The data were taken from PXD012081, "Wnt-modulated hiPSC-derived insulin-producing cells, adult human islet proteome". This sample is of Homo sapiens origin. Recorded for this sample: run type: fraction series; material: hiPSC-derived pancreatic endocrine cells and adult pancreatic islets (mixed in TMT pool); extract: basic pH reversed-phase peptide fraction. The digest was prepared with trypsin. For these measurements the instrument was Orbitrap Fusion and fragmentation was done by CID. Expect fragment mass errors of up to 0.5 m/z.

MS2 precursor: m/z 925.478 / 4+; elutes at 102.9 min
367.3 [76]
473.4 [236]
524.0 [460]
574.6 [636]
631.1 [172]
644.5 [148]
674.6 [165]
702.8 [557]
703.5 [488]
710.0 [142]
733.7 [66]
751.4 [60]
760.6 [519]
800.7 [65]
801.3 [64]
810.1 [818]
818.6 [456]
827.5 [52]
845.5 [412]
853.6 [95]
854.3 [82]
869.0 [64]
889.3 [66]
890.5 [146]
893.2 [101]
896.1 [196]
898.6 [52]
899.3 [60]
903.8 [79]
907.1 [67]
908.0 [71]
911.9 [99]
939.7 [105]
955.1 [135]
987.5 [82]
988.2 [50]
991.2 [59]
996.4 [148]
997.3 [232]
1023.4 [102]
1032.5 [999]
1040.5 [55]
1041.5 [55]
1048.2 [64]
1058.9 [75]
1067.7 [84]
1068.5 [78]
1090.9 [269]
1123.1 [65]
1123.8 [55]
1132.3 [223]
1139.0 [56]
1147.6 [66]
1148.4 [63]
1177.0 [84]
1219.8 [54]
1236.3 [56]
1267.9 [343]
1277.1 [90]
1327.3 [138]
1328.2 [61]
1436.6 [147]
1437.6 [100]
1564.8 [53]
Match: [TMT6plex]-IC[Carbamidomethyl]EEETGSTSIQAADSTAVN[Deamidated]GSITPTDK[TMT6plex]K[TMT6plex] (prob. 95%)
PTMs: a TMT 6/10/11-plex tag on the N-terminus, carbamidomethylation on C2, deamidation on N20, a TMT 6/10/11-plex tag on K28 and a TMT 6/10/11-plex tag on K29 | Elemental formula: C146[13C]12H263N36[15N]3O59S | Explained intensity: 70% | Backbone bonds with an ion: 16 of 28 | Protein match: Cytokine-like nuclear factor N-PAC (GLYR1, Q49A26) | Location: 241-269 | Residues whose order the peaks leave open: I1-E5, G7-I11, T17-A18, P25-D27
Labelled peaks: 733.7 = y2; 367.3 = y2++; 524.0 = y5++; 1147.6 = y6; 574.6 = y6++; 631.1 = y7++; 674.6 = y8++; 702.8 = y9++; 760.6 = y10++; 810.1 = y11++; 896.1 = y13++; 939.7 = y14++; 997.3 = y15++; 1032.5 = y16++; 1068.5 = y17++; 1132.3 = y18++; 903.8 = y23+++; 890.5 = b5; 1436.6 = b11; 1564.8 = b12; 818.6 = b13++; 854.3 = b14++; 955.1 = b16++; 1090.9 = b19++; 1177.0 = b21++; 1277.1 = b23++; 1327.3 = b24++; 1123.1 = y18-H2O++; 1139.0 = b20-H2O++; 1267.9 = b23-H2O++; 1023.4 = y26+++ or y16-H2O++; 1437.6 = b11 isotope